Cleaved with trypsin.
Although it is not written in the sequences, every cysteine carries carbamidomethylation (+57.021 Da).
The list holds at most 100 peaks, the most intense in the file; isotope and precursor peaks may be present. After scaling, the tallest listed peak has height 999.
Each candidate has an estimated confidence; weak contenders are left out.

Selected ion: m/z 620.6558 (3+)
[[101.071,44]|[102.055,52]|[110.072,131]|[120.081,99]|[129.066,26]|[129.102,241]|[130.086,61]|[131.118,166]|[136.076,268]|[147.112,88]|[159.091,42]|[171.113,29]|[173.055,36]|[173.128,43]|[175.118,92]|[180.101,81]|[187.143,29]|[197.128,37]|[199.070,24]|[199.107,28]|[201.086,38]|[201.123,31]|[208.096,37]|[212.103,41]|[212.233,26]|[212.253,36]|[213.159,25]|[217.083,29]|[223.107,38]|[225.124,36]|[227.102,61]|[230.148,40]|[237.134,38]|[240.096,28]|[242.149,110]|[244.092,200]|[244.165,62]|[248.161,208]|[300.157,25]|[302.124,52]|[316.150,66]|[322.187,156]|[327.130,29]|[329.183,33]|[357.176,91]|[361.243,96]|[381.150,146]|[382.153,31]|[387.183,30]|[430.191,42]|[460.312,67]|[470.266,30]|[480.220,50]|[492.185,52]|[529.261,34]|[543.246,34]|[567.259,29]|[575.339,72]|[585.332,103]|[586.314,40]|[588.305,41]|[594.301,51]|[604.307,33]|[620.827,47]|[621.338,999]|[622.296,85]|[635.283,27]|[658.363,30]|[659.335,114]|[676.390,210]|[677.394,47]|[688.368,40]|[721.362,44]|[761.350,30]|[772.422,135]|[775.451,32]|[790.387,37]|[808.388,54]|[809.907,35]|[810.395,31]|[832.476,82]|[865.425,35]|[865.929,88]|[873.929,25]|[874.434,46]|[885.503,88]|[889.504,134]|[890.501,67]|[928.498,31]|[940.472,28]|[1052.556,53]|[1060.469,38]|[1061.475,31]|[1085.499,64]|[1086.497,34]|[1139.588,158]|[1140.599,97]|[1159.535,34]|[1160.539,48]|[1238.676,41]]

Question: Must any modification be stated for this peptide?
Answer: None to report.

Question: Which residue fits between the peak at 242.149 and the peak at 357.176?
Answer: Gap of 115.027 observed, consistent with residue mass 115.027 for aspartate (D).

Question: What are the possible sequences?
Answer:
  LQDQHVSYGGVTDVITK (confidence 0.99)

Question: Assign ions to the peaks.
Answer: 101.071 [Q immonium], 110.072 [H immonium], 129.102 [y1-H2O], 130.086 [y1-NH3], 136.076 [Y immonium], 147.112 [y1], 225.124 [b2-NH3], 230.148 [y2-H2O], 242.149 [b2], 248.161 [y2], 316.150 [int. VTD], 329.183 [a3], 357.176 [b3], 361.243 [y3], 381.150 [int. DQH], 382.153 [int. DQH 13C], 460.312 [y4], 480.220 [int. DQHV], 543.246 [b10++], 575.339 [y5], 594.301 [a5], 622.296 [b5], 658.363 [y6-H2O], 676.390 [y6], 677.394 [y6 13C], 688.368 [y13++], 721.362 [b6], 775.451 [y7], 790.387 [b7-H2O], 808.388 [b7], 809.907 [y15++], 832.476 [y8], 865.425 [y16-NH3++], 873.929 [y16++], 874.434 [y16++ 13C], 889.504 [y9], 890.501 [y9 13C], 1052.556 [y10], 1085.499 [b10], 1086.497 [b10 13C], 1139.588 [y11], 1140.599 [y11 13C], 1238.676 [y12]
Another precursor seems to contribute: DGALLIAGSEAPK/2 at m/z 621.34, with 173.055 [b2], 244.092 [b3], 244.165 [y2], 659.335 [y7], 772.422 [y8], 885.503 [y9]